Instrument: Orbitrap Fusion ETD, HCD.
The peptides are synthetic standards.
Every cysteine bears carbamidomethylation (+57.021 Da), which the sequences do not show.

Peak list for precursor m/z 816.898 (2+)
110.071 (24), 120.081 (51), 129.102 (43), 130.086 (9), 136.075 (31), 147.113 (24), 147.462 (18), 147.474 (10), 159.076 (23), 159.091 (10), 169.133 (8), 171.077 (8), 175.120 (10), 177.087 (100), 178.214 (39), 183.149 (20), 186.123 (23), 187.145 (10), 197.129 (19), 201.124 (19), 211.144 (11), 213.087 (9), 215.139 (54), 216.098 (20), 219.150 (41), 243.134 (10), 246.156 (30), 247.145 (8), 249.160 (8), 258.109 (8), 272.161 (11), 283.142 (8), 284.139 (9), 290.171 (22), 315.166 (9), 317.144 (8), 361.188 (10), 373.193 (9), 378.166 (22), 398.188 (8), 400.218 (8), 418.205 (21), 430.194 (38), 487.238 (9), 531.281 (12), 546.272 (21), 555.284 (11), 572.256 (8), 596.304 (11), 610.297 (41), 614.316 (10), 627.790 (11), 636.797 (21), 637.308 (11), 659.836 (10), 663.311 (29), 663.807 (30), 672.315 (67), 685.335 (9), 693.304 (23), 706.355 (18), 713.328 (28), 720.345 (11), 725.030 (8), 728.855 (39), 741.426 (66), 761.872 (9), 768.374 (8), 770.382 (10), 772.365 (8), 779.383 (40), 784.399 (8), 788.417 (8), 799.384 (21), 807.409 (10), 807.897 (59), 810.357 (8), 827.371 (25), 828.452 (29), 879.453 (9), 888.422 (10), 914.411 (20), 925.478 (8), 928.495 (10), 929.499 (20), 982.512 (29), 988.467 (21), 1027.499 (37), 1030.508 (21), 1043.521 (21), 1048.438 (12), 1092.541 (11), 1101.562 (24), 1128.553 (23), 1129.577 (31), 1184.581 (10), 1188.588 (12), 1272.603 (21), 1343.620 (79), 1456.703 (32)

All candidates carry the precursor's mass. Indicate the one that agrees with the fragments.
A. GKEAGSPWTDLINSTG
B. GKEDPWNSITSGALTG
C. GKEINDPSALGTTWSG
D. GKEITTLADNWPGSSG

B, which is GKEDPWNSITSGALTG.

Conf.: 0.99
Ions assigned:
y2-H2O	159.076
immonium W	159.091
y2	177.087
b2	186.123
IT-CO internal	187.145
IT-H2O internal	197.129
SI internal	201.124
DP internal	213.087
IT internal	215.139
SGA internal	216.098
y3-H2O	272.161
PW internal	284.139
y3	290.171
b3	315.166
TSGA internal	317.144
PWN internal	398.188
y5-H2O	400.218
b4	430.194
b12-H2O²⁺	627.790
b12²⁺	636.797
b12²⁺ 13C	637.308
b13-H2O²⁺	663.311
b13-NH3²⁺	663.807
b13²⁺	672.315
a6	685.335
b6	713.328
b14-NH3²⁺	720.345
b14²⁺	728.855
b15-H2O²⁺	770.382
b15²⁺	779.383
a7	799.384
p-H2O²⁺	807.897
b7-NH3	810.357
b7	827.371
b8	914.411
b9	1027.499
b10	1128.553
b12	1272.603
b13	1343.620
b14	1456.703